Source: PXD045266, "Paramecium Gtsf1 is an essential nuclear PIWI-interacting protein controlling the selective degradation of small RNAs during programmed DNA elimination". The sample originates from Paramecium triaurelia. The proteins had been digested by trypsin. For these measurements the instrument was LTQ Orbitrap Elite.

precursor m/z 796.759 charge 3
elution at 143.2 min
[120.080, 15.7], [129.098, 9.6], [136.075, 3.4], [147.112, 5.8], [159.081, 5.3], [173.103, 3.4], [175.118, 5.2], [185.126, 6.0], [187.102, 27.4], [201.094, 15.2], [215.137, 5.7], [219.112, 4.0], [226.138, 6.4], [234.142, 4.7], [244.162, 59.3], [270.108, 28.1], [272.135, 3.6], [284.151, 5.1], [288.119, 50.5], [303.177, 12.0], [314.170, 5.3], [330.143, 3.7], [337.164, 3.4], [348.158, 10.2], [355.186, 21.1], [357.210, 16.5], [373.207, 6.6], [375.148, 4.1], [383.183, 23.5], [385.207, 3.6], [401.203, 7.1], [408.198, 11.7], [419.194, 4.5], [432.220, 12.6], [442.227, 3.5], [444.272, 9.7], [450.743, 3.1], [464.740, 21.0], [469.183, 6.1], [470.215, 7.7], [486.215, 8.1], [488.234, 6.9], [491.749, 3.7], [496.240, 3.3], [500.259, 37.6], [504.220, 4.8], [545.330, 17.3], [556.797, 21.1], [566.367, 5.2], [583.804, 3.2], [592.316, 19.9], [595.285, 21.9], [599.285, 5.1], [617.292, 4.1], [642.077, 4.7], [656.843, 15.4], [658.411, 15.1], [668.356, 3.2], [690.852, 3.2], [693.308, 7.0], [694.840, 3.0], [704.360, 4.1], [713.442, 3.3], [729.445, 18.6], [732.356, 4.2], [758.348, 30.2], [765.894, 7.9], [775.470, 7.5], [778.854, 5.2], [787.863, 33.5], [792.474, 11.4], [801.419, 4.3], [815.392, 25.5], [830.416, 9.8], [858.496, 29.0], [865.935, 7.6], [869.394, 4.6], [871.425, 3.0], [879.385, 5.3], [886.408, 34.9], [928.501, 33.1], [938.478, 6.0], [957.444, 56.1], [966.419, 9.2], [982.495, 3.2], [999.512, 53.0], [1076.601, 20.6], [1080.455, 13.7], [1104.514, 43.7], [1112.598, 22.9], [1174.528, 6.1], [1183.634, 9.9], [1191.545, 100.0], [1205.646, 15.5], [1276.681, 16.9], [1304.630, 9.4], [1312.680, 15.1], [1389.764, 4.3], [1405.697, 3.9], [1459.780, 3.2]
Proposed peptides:
1) KLDSNEQIAIAEFAEALTSIPK | 0.50
2) KIDSNEQIAIAEFAEALTSIPK | 0.50
Leucine and isoleucine cannot be told apart here.
Measured neutral mass: 2387.255 Da
Assigned peaks, taking the likeliest candidate:
| m/z | ion |
|---|---|
| 120.080 | Imm-F |
| 147.112 | y1 |
| 244.162 | y2 |
| 314.170 | IAE internal |
| 330.143 | AEF-H2O internal |
| 348.158 | AEF internal |
| 357.210 | b3 |
| 373.207 | ALTS internal |
| 385.207 | AIAE internal |
| 408.198 | b7++ |
| 419.194 | AEFA internal |
| 442.227 | EQIA internal |
| 464.740 | b8++ |
| 491.749 | b9-NH3++ |
| 500.259 | b9++ |
| 545.330 | y5 |
| 556.797 | b10++ |
| 583.804 | b11-NH3++ |
| 592.316 | b11++ |
| 656.843 | b12++ |
| 658.411 | y6 |
| 729.445 | y7 |
| 765.894 | b14++ |
| 815.392 | b7 |
| 830.416 | b15++ |
| 858.496 | y8 |
| 865.935 | b16++ |
| 982.495 | b9-NH3 |
| 999.512 | b9 |
| 1076.601 | y10 |
| 1112.598 | b10 |
| 1183.634 | b11 |
| 1205.646 | y11 |
| 1276.681 | y12 |
| 1312.680 | b12 |
| 1389.764 | y13 |